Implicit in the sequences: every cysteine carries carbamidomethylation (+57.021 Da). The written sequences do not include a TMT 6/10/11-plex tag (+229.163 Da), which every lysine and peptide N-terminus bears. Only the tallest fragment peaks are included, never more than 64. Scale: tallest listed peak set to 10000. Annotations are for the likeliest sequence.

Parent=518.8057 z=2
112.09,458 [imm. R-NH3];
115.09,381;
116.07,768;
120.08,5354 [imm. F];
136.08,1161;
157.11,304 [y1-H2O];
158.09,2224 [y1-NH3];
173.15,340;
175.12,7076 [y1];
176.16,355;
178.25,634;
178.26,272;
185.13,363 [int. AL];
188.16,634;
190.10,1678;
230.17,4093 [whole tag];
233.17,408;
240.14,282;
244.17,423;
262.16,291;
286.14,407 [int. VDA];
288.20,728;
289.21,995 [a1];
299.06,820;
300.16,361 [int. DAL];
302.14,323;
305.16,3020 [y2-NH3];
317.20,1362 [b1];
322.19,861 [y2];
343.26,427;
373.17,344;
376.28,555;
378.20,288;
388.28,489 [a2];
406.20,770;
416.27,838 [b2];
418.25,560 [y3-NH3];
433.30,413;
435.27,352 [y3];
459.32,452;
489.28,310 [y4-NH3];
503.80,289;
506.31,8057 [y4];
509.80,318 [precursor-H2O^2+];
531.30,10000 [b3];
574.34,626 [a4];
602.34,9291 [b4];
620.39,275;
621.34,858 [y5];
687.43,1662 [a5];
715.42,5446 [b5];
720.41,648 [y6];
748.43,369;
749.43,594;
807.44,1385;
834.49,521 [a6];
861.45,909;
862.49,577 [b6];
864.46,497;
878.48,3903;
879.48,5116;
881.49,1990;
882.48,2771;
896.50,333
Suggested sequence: SVDALFR, probability 0.99
Modifications: only the fixed ones
Elemental formula: C44[13C]4H78N11[15N]O13
Calculated mass: 1035.5916 Da
Precursor mass error: +5.1 ppm
From protein: ABC transporter related (Dhaf_2548, B8FV66)
Protein's organism: Desulfitobacterium hafniense
Precursor neutral mass: 1035.597 Da

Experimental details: Sample source (organism): Desulfitobacterium hafniense DCB-2. Recorded for this sample: strain: DCB-2; material: cells; extract: OFF-Gel peptide fraction; fraction: 06. Digestion was done with trypsin. Precursors were fragmented using HCD; instrument: Orbitrap Fusion Lumos.